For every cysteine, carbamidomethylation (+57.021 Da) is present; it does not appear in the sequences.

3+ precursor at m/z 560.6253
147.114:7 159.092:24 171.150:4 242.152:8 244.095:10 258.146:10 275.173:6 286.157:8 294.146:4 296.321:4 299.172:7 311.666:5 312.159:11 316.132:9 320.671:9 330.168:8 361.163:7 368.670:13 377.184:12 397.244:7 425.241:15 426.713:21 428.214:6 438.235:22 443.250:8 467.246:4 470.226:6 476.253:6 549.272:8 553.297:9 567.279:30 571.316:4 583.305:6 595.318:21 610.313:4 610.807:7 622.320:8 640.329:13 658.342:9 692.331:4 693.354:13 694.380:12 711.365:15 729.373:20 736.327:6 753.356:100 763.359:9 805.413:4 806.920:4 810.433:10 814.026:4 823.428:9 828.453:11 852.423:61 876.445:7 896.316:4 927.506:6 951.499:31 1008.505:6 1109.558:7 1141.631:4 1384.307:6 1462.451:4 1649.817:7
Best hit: ESLLQSAVVWEYQK 99%
Mods: none
Calculated mass: 1678.8566 Da
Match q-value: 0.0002
From protein: Pre-mRNA-splicing factor cwf7 (cwf7, Q9USV3)
Residues: 90-103
Residues the ladder does not order: E1-L3
Fragment ions: 147.114 y(1), 159.092 Imm-W, 242.152 internal LQ, 258.146 y(2)-17, 275.173 y(2), 286.157 internal VW, 312.159 b(3)-18, 316.132 internal WE, 330.168 b(3), 368.670 y(5)-17^2+, 377.184 y(5)^2+, 425.241 b(4)-18, 426.713 y(6)^2+, 438.235 y(3), 443.250 b(4), 467.246 y(7)-18^2+, 476.253 y(7)^2+, 549.272 y(4)-18, 553.297 b(5)-18, 567.279 y(4), 571.316 b(5), 610.313 y(10)-18^2+, 610.807 y(10)-17^2+, 640.329 b(6)-18, 658.342 b(6), 711.365 b(7)-18, 729.373 b(7), 736.327 y(5)-17, 753.356 y(5), 810.433 b(8)-18, 828.453 b(8), 852.423 y(6), 927.506 b(9), 951.499 y(7), 1109.558 y(9)

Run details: Source organism: Schizosaccharomyces pombe. Sample details: strain: h- cwf28-TAP::KanMX4; genotype: Cwf28 C-terminally TAP-tagged; material: tandem affinity purification eluate from cells; treatment: bait: Cwf28-TAP; medium: YE + 5S, 32 °C; extract: tandem affinity purification, tryptic digest. Proteins were proteolysed with trypsin. The peptide ions were fragmented by HCD; the mass spectrometer was LTQ Orbitrap Elite.